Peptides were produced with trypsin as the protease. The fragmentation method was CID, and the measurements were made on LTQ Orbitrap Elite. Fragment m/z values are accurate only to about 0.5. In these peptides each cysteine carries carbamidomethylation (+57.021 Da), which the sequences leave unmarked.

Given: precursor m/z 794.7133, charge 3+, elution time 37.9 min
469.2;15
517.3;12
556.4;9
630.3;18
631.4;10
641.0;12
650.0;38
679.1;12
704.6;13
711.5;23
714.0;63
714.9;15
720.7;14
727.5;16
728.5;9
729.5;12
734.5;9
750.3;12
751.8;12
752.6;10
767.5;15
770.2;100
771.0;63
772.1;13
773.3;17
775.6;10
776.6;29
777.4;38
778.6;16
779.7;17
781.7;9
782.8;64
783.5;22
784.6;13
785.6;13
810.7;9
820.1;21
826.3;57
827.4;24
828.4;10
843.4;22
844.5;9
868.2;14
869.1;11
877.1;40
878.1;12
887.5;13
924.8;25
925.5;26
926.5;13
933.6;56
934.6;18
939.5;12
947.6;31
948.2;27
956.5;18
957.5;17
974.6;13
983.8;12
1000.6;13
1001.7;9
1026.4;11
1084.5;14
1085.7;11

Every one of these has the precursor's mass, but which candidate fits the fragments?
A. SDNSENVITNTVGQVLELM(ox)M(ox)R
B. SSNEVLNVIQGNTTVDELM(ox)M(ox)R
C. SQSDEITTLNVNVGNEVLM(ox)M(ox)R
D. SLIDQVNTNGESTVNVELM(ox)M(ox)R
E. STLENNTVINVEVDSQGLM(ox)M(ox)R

Best fit: B

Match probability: 99%
Peak assignments: y3 = 469.2 | y6 = 826.3 | y8 = 1026.4 | y11 2+ = 650.0 | y12 2+ = 714.0 | y14 2+ = 820.1 | y15 2+ = 877.1 | y16 2+ = 933.6 | b5 = 517.3 | b6 = 630.3 | b8 = 843.4 | b9 = 956.5 | b10 = 1084.5 | b13 2+ = 679.1 | b14 2+ = 729.5 | b9-NH3 = 939.5 | b15-H2O 2+ or y13 2+ = 770.2 | b6 iso1 = 631.4 | y6 iso1 = 827.4 | b8 iso1 = 844.5 | b10 iso1 = 1085.7